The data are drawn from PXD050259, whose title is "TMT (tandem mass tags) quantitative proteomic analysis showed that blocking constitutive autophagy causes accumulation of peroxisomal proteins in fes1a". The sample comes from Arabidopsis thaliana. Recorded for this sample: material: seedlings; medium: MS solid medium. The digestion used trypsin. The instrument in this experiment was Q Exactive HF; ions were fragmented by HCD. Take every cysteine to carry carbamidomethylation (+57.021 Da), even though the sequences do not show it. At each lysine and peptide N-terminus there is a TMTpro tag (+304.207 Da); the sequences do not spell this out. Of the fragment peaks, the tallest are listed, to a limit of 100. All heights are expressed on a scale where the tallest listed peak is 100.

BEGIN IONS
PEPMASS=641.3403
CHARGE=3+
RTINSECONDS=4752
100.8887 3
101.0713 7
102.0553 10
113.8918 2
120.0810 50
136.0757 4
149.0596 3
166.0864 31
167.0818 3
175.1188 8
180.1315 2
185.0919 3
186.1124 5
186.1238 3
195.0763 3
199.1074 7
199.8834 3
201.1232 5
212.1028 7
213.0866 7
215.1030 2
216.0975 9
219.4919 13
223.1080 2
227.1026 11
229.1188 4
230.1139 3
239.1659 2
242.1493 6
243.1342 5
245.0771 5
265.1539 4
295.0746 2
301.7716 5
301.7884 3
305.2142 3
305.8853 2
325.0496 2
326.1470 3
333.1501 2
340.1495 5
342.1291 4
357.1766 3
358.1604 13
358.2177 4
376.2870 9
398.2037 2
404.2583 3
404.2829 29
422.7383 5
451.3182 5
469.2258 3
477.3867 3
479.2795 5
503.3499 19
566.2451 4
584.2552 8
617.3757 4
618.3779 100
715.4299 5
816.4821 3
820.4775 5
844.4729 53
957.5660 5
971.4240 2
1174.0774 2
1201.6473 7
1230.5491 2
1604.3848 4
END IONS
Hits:
- VVDPELEDLQTNVF, almost certain, 99%
Chemical formula: C80[13C]7H137N17[15N]2O29
Intensity explained: 77%
Measured neutral mass: 1920.999 Da
Ions assigned: 166.0864 y1; 265.1539 y2; 404.2829 b1; 503.3499 b2; 618.3779 b3; 715.4299 b4; 844.4729 b5; 957.5660 b6; 376.2870 a1; 816.4821 a5; 185.0919 internal DP-CO; 199.1074 internal PE-CO; 201.1232 internal DL-CO; 212.1028 internal QT-H2O; 213.0866 internal DP; 215.1030 internal VD; 216.0975 internal TN; 227.1026 internal PE; 229.1188 internal DL; 230.1139 internal QT; 242.1493 internal LQ; 243.1342 internal EL; 245.0771 internal ED; 340.1495 internal LED-H2O; 342.1291 internal DPE; 357.1766 internal DLQ; 358.1604 internal LED; 469.2258 internal PELE; 584.2552 internal PELED; 101.0713 Q immonium; 102.0553 E immonium; 120.0810 F immonium; 305.2142 intact tag